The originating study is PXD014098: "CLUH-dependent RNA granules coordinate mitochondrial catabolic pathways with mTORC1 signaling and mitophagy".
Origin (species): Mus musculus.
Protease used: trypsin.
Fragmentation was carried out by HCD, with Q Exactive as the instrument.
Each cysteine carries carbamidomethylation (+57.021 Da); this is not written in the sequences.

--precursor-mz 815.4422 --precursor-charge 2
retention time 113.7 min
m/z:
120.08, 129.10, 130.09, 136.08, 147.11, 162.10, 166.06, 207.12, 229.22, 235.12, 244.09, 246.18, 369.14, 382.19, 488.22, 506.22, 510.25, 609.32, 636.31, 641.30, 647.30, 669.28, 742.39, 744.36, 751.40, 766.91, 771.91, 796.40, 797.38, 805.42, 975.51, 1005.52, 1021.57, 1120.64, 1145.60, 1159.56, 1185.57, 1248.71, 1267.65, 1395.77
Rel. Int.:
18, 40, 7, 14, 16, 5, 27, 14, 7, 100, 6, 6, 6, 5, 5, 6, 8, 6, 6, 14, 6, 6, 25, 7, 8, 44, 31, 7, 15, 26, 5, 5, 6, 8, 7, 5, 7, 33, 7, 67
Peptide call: PHFGAVEETFRIVK
Estimated probability: 99%
Modifications: none
Theoretical neutral mass: 1628.8675 Da
Explained intensity: 64%
Bond coverage: 8 of 13
From protein: Hydroxysteroid dehydrogenase-like protein 2 (Hsdl2, Q2TPA8)
Protein positions: 377-390
Taxon: Mus musculus
Observed mass: 1628.870 Da
Residues the ladder does not order: G4-A5, E7-R11
Peak assignments: y1 (147.11), y2 (246.18), y8 (1021.57), y9 (1120.64), y11 (1248.71), y12 (1395.77), y13++ (766.91), b2 (235.12), b3 (382.19), b5 (510.25), b6 (609.32), b11++ (636.31), b13++ (742.39), y1-H2O (129.10), y1-NH3 (130.09), a2 (207.12), F immonium (120.08)